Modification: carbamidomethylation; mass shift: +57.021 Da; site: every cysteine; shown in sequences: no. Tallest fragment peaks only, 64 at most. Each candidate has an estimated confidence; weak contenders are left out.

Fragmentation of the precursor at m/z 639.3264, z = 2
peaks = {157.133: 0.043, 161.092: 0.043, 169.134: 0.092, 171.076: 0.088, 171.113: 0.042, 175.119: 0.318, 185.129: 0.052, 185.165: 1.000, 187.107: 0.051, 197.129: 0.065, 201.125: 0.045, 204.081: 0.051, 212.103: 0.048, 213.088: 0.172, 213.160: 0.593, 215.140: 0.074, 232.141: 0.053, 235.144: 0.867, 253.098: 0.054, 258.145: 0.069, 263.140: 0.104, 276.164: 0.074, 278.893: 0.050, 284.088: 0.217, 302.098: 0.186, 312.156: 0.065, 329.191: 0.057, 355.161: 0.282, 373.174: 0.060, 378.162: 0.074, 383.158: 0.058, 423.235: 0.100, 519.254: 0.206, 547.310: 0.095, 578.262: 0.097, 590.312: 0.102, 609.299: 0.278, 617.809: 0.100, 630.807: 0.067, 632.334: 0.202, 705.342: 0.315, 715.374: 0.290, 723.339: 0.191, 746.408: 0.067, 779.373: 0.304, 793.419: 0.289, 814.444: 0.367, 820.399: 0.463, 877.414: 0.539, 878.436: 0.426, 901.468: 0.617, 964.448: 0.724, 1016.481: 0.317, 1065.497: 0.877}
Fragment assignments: y1 at 175.119 | y2 at 276.164 | y3 at 423.235 | y5 at 609.299 | y6 at 723.339 | y7 at 820.399 | y8 at 877.414 | y9 at 964.448 | y10 at 1065.497 | b2 at 213.160 | a2 at 185.165 | LT-H2O internal at 197.129 | PN internal at 212.103 | LT internal at 215.140
Best match: VLTSGPNGEFTR
Est. probability: 99%
Formula: C55H88N16O19
Calculated mass: 1276.6412 Da
Error: -2.3 ppm
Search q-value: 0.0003
From protein: Uncharacterized protein (THAPSDRAFT_25692, B8CFB2)
Residues: 122-133
Order taken from the database: V1-L2, G8-E9

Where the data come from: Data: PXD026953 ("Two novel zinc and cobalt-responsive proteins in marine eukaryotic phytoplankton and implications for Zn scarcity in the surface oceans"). Recorded for this sample: organism: Thalassiosira pseudonana; strain: CCMP1335; material: whole cells; treatment: cobalt added (no zinc); time: log phase; medium: EDTA-buffered trace metal seawater medium. The protease used was trypsin. Run on Q Exactive.